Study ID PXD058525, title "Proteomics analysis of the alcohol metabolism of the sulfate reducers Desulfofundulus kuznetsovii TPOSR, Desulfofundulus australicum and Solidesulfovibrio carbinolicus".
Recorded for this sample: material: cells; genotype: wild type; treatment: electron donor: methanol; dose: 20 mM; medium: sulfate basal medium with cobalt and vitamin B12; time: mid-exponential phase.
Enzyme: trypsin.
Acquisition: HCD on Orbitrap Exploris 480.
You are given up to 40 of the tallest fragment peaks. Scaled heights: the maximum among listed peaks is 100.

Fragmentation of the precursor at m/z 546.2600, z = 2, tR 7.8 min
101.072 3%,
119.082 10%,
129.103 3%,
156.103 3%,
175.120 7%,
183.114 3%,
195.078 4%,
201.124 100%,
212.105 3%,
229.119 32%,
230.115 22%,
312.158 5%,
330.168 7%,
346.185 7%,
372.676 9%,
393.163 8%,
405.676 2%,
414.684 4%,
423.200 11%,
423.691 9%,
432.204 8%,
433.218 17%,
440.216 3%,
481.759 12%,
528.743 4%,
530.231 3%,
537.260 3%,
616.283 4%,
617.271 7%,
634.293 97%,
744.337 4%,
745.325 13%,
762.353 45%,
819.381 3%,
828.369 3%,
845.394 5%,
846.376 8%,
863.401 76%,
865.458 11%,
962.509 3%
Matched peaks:
175.120: y1
346.185: y3
433.218: y4
634.293: y6
762.353: y7
863.401: y8
432.204: y8^2
229.119: b2
330.168: b3
530.231: y5-17
616.283: y6-18
617.271: y6-17
744.337: y7-18
745.325: y7-17
372.676: y7-18^2
845.394: y8-18
846.376: y8-17
423.200: y8-18^2
423.691: y8-17^2
312.158: b3-18
440.216: b4-18
201.124: a2
537.260: precursor-18^2
212.105: internal TQ-18
230.115: internal TQ
101.072: Q immonium
Peptide matches:
#1 DITQSNSGNR, firm, 99%
Mods: none
Formula: C41H70N16O19
Calculated mass: 1090.5003 Da
Precursor error: +4.7 ppm
Matched intensity: 87%
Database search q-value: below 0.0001
From protein: Pyruvate carboxylase (C3Y92_12890, A0A4P6HN69)
Position in protein: 548-557
Precursor neutral mass: 1090.505 Da